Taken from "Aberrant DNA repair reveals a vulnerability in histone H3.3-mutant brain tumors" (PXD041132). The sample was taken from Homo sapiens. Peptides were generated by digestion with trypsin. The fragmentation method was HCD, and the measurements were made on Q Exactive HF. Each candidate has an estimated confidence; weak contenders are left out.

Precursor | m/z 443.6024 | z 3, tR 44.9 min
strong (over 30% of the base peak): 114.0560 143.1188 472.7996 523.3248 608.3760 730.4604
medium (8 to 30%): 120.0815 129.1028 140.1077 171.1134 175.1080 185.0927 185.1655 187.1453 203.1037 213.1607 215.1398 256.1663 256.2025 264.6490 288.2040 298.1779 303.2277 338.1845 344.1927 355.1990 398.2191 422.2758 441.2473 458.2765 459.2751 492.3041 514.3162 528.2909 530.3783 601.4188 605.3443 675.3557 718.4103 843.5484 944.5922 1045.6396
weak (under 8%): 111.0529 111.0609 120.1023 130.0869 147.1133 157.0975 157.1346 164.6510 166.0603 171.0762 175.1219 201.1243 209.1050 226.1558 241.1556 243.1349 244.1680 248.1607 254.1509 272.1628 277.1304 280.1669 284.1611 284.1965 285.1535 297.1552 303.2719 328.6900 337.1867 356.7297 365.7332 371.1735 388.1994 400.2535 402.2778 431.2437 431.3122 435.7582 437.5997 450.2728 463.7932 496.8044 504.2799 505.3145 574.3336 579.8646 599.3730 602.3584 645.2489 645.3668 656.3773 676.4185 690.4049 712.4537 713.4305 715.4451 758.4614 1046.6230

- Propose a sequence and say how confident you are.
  {"(+42.01)-AGITTIEAVKRK": "almost certain"}

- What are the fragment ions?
  114.06 b1 | 129.10 y1-H2O | 130.09 y1-NH3 | 143.12 internal GI-CO | 147.11 y1 | 171.08 b2 | 171.11 internal GI | 175.11 internal TT-CO | 185.09 internal TT-H2O | 187.15 internal IT-CO | 203.10 internal TT | 215.14 internal IT | 243.13 internal IE | 254.15 internal GIT-H2O | 256.17 a3 | 272.16 internal GIT | 284.16 b3 | 356.73 y6-H2O++ | 365.73 y6++ | 422.28 y7++ | 431.31 y3 | 437.60 precursor-H2O+++ | 463.79 y8-H2O++ | 472.80 y8++ | 514.32 y9-H2O++ | 523.32 y9++ | 530.38 y4 | 579.86 y10++ | 599.37 y11-H2O++ | 601.42 y5 | 608.38 y11++ | 712.45 y6-H2O | 713.43 y6-NH3 | 730.46 y6 | 843.55 y7 | 944.59 y8 | 1045.64 y9

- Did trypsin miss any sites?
  2, after K10 and R11.